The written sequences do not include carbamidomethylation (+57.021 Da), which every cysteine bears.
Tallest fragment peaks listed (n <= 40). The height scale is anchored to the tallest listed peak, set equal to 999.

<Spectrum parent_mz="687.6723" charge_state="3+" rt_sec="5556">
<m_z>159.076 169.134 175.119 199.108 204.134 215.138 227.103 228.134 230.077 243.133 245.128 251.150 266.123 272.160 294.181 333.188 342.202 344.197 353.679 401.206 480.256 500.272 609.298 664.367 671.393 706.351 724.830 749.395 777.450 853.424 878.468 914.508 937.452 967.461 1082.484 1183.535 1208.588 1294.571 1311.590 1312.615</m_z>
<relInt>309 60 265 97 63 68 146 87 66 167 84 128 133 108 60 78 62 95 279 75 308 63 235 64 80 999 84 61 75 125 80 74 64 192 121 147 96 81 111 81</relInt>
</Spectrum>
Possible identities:
  SAIEVLHQTN[Deamidated]NFPEFTGR 0.95
Calculated monoisotopic mass: 2059.9963 Da; Intensity explained: 84%; Bonds covered: 15 of 17; Observed mass: 2059.995 Da; Order not fixed by the main ion series: S1-A2, T16-G17
Ion assignments:
b2	159.08
y1	175.12
internal-PE-CO	199.11
internal-IE-CO	215.14
internal-PE	227.10
internal-N[Deamidated]N	230.08
internal-IE	243.13
internal-FP	245.13
internal-LH	251.15
internal-HQ	266.12
b3	272.16
y3	333.19
internal-IEV	342.20
y6^2	353.68
b4	401.21
y4	480.26
b5	500.27
y5	609.30
y6	706.35
y12^2	724.83
y7	853.42
b8	878.47
y8	967.46
y9	1082.48
y10	1183.54
b11	1208.59
y11-NH3	1294.57
y11	1311.59

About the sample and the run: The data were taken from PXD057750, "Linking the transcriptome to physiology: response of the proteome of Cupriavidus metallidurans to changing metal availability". In terms of species, the sample is from Cupriavidus metallidurans CH34. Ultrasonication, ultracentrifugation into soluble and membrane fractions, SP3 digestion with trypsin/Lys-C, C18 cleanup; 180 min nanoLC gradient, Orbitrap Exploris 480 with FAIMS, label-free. Experimental condition: medium: Tris-buffered mineral salt medium with sodium gluconate. Proteins were subjected to digestion with trypsin. Recorded with HCD fragmentation (instrument: Orbitrap Exploris 480).